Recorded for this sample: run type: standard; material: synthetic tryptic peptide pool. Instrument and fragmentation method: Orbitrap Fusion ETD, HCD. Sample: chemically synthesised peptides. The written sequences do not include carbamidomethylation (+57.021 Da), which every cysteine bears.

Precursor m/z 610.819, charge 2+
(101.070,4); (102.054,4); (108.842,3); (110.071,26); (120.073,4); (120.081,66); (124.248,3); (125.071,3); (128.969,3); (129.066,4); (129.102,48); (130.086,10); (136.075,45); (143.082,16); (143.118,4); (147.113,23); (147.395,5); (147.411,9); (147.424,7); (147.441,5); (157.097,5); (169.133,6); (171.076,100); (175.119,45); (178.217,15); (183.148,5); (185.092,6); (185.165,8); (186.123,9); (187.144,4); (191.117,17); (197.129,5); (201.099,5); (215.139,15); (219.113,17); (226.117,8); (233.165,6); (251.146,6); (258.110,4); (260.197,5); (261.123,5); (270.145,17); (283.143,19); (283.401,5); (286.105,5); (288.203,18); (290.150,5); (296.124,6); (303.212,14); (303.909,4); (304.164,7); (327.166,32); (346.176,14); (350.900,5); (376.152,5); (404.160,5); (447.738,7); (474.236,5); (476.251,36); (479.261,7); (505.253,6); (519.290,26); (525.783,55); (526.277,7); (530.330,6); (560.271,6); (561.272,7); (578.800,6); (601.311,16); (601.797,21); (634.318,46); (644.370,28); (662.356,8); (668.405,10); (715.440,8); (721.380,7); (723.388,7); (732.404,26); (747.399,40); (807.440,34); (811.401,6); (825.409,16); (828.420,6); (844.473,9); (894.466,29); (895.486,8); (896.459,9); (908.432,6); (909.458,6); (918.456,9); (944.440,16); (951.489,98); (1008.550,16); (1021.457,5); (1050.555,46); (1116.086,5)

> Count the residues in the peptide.
10 residues in total.

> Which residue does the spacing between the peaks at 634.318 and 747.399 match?
A gap of 113.081 fits leucine or isoleucine (L/I), residue mass 113.084.

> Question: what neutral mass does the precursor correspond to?
1219.623 Da; that is (m/z − 1.00728) times 2.

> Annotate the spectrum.
immonium Q at 101.07, immonium E at 102.05, immonium F at 120.08, internal VG-CO at 129.10, a1 at 143.08, internal VG at 157.10, b1 at 171.08, y1 at 175.12, b2 at 270.15, y2 at 303.21, internal VGF at 304.16, b3 at 327.17, y7++ at 447.74, b4 at 474.24, y8++ at 476.25, y4 at 519.29, y9++ at 525.78, y9++ M+1 at 526.28, y5 at 634.32, y6 at 747.40, y7 at 894.47, y8 at 951.49, y9 at 1050.56

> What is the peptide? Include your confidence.
[+42.0106]-QVGFIDSEKR (0.90)

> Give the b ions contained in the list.
b1, b2, b3 and b4.

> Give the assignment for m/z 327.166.
For m/z 327.166, the assignment is b3: the first 3 residues (QVG), charge 1+.

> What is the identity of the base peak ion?
m/z 171.076 is identified as b1, representing the first residue (Q), charge 1+.

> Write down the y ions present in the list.
y1, y2, y4, y5, y6, y7, y8 and y9.